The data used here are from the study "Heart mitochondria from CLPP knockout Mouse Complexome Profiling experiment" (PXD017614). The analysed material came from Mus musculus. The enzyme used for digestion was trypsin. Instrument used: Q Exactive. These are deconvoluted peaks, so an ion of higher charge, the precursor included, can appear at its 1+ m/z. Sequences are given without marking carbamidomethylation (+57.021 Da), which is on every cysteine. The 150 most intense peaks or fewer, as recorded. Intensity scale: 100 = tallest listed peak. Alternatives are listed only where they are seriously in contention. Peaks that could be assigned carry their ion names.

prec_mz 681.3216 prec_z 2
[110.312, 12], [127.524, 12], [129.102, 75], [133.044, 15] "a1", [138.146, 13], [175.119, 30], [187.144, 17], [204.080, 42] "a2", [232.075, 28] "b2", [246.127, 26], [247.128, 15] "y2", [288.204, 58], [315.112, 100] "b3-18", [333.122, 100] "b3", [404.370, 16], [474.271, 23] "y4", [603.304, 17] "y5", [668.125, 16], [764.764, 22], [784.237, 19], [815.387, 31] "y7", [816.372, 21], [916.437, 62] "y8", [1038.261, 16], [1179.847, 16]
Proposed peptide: CATITPDEARVE
Certainty: very strong, 99%
Modifications: only the fixed ones; Theoretical neutral mass: 1360.6293 Da; Share of listed intensity explained: 54%; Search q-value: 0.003; Species: Mus musculus; Precursor neutral mass: 1360.629 Da